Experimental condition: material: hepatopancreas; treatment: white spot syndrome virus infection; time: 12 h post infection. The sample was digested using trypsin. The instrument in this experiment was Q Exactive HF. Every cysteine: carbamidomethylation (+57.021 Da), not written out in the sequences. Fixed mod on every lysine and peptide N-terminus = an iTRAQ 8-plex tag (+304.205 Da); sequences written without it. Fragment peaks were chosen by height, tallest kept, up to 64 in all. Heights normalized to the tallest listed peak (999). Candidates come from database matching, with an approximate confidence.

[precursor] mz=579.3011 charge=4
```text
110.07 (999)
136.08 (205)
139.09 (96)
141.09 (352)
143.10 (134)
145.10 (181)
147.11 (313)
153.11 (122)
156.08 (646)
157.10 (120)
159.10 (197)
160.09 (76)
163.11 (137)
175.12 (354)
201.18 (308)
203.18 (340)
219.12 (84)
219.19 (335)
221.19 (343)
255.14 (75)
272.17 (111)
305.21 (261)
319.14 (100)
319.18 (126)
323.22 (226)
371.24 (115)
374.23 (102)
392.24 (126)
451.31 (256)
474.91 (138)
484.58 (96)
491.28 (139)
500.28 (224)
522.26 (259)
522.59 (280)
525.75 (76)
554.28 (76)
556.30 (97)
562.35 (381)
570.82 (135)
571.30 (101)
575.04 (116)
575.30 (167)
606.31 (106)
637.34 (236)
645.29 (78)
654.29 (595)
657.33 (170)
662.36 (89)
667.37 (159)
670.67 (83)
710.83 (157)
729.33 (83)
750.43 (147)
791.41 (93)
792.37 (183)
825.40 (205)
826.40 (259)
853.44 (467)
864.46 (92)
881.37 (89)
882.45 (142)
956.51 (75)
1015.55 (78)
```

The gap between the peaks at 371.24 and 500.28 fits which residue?
Between the peaks lies a gap of 129.04, matching glutamate (E), for which the residue mass is 129.04.

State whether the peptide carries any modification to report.
None.

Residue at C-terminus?
Arginine, written R.

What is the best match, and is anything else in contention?
#1 WDCDKHNLHEVPR: 99%

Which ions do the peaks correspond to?
- 175.12: y1
- 272.17: y2
- 371.24: y3
- 500.28: y4
- 637.34: y5
- 319.18: y5²⁺
- 750.43: y6
- 864.46: y7
- 491.28: b1
- 606.31: b2
- 881.37: b4
- 657.33: b5²⁺
- 522.26: b7³⁺
- 255.14: y2-NH3
- 575.04: precursor-NH3⁴⁺
- 110.07: imm. H
- 305.21: whole tag
- 522.59: b7³⁺ 13C
- 575.30: precursor-NH3⁴⁺ 13C

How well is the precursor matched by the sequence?
Using the theoretical m/z of 579.3047, one obtains an error of -6.3 ppm.

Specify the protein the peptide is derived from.
C-type lectin 1 (C7M84_021034, A0A3R7PW24), residues 48 to 60.

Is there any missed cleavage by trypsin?
1 missed, following K5.